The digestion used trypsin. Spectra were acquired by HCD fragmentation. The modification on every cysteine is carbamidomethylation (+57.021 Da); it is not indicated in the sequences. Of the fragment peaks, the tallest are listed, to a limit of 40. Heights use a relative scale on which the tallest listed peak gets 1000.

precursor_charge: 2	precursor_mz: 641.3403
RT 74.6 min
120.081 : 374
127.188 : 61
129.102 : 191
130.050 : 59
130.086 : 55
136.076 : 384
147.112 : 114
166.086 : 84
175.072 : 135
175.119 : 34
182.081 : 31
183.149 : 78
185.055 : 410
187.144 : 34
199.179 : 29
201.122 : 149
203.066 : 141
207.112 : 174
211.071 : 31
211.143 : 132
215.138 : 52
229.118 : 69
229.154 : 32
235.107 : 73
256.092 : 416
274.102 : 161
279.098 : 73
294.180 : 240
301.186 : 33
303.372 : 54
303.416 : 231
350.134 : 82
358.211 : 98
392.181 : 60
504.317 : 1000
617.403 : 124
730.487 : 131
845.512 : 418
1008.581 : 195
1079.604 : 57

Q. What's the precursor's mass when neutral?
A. 1280.666 Da, which is the difference m/z − 1.00728 multiplied by 2.

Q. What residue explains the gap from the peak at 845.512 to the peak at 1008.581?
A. Gap 163.069: tyrosine (Y), residue mass 163.063.

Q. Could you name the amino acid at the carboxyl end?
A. That is lysine (K).

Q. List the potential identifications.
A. DSAYDLIPIFK (99%)

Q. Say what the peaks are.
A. 504.317 is y4; 845.512 is y7; 256.092 is b3-H2O; 185.055 is b2-H2O; 136.076 is imm(Y); 120.081 is imm(F); 294.180 is y2; 1008.581 is y8; 129.102 is y1-H2O; 207.112 is internal-AY-CO; 274.102 is b3; 201.122 is internal-DL-CO; 203.066 is b2; 175.072 is a2; 211.143 is internal-IP; 730.487 is y6; 617.403 is y5; 147.112 is y1; 358.211 is internal-PIF; 350.134 is internal-AYD; 183.149 is internal-IP-CO; 235.107 is internal-AY; 279.098 is internal-YD; 229.118 is internal-DL; 392.181 is internal-YDL; 1079.604 is y9; 130.086 is y1-NH3

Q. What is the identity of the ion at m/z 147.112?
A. The peak at m/z 147.112 is the ion y1, which here means the last residue (K), charge 1+.

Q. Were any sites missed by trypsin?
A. The peptide contains none.

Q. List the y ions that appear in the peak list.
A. y1, y2, y4, y5, y6, y7, y8 and y9.